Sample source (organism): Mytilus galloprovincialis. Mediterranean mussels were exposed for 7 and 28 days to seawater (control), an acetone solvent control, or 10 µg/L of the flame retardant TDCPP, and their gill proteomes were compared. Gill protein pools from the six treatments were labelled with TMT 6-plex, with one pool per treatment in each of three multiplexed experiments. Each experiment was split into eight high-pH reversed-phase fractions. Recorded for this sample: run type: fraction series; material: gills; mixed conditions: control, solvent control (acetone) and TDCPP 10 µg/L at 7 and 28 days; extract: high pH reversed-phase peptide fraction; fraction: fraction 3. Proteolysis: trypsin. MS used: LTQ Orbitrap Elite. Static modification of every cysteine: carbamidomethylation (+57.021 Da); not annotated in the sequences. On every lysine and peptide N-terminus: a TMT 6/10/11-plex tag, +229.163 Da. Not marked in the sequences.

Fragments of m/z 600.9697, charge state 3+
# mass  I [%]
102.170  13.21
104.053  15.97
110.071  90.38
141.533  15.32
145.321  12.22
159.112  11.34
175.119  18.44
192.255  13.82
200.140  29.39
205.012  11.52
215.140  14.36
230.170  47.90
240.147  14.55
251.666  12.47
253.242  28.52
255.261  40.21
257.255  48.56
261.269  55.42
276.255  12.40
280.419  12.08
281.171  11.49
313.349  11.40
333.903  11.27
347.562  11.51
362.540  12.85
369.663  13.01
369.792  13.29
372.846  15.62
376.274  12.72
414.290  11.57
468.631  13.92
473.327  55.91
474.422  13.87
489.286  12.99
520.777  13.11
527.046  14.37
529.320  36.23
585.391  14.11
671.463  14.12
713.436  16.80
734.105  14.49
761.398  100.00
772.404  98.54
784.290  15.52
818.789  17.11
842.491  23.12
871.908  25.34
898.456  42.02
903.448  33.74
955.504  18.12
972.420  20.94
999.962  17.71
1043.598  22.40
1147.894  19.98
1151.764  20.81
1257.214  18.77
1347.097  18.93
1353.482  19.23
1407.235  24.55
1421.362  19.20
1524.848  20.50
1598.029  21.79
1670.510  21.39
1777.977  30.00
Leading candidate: ALDQDMHCIEALR [confident, 99%]
Modified residues: only the fixed ones; Precursor error: +0.6 ppm; Matched intensity: 32%; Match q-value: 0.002; Measured neutral mass: 1799.887 Da; Residues whose order the peaks leave open: A1-L2, Q4-D5, C8-L12
Marked peaks: [(761.398, "y6"), (772.404, "b5"), (110.071, "immonium H"), (230.170, "intact tag"), (898.456, "y7"), (529.320, "b3"), (903.448, "b6"), (175.119, "y1"), (104.053, "immonium M"), (414.290, "b2")]